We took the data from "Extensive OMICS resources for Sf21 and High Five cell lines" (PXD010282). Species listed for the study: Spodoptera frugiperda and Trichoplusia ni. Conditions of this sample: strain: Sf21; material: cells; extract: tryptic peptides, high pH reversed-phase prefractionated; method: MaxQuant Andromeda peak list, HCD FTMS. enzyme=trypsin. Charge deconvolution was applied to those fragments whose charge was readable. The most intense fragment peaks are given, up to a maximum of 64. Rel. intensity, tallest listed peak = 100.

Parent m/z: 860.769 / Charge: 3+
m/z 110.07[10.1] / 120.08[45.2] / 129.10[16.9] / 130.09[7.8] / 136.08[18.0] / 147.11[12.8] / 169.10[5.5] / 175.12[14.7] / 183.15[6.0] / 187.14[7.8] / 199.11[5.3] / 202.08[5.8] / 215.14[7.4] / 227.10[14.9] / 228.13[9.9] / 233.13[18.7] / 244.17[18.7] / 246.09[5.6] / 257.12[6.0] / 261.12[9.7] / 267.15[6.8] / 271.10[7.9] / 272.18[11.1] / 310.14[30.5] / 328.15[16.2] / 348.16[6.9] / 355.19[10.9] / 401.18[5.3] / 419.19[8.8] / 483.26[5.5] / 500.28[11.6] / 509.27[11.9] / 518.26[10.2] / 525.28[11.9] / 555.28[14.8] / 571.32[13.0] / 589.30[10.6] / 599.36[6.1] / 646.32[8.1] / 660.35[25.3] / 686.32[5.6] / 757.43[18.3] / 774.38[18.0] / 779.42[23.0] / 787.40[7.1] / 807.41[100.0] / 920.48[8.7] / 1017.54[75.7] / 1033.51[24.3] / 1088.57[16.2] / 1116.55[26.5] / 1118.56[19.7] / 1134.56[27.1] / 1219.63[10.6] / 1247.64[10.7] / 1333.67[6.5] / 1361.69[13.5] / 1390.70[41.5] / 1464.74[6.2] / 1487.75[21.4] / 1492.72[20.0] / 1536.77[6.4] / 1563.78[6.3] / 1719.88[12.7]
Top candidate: RGEFVAFPETLNMAPYSAVQQPK
Confidence in the match: 99%
Other possibilities: none close
Modified residues: none
Formula: C117H178N30O34S
Theoretical neutral mass: 2579.2842 Da
Matched intensity: 78%
Protein match: ubiquitinyl hydrolase 1 (LOC118269198, A0A2H1W3T0)
Protein positions: 368-390
Organism: Spodoptera frugiperda
Peak annotations: 120.08 imm F | 129.10 y1-18 | 130.09 y1-17 | 136.08 imm Y | 147.11 y1 | 169.10 int AP | 187.14 int TL-28 | 199.11 int PE-28 | 215.14 int TL | 227.10 int PE | 228.13 int LN | 233.13 int PY-28 | 244.17 y2 | 246.09 int NM | 257.12 int QQ | 261.12 int PY | 310.14 int PET-18 | 328.15 int PET | 348.16 int PYS | 355.19 y3-17 | 419.19 int APYS | 483.26 y4-17 | 500.28 y4 | 509.27 y9^2+ | 518.26 int PYSAV | 555.28 int PETLN | 589.30 b5 | 599.36 y5 | 646.32 int PYSAVQ | 660.35 b6 | 686.32 int PETLNM | 757.43 y7 | 779.42 a7 | 807.41 b7 | 920.48 y8 | 1017.54 y9 | 1033.51 b9 | 1088.57 y10 | 1116.55 b10-18 | 1134.56 b10 | 1219.63 y11 | 1247.64 b11 | 1333.67 y12 | 1361.69 b12 | 1464.74 a13 | 1492.72 b13 | 1563.78 b14